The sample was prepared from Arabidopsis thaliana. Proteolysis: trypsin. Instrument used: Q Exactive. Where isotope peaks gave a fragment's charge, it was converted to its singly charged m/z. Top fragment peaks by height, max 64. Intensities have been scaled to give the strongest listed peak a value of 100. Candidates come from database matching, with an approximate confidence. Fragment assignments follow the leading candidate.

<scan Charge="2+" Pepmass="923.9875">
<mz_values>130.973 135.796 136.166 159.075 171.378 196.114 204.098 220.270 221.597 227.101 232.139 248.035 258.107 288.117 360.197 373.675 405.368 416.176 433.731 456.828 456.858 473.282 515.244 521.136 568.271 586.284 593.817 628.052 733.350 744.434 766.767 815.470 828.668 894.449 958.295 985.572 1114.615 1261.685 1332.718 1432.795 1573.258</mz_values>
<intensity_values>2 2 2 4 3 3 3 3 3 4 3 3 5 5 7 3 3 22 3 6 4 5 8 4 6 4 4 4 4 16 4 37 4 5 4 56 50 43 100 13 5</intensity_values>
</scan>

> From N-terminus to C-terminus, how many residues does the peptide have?
Length: 18 residues.

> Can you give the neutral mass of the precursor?
1845.960 Da, from (m/z − 1.00728) × 2.

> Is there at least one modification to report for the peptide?
The answer is no.

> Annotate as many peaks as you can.
ion	m/z
y2	232.139
y3	360.197
y4	473.282
y7	744.434
y8	815.470
y10	985.572
y11	1114.615
y12	1261.685
y13	1332.718
b2	159.075
b3	288.117
b4	416.176
b5	515.244
b6	586.284
b7	733.350
b6-18	568.271
internal EQ	258.107

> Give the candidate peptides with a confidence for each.
* TGEQVAFEGIASAIIQGR (confidence 0.99)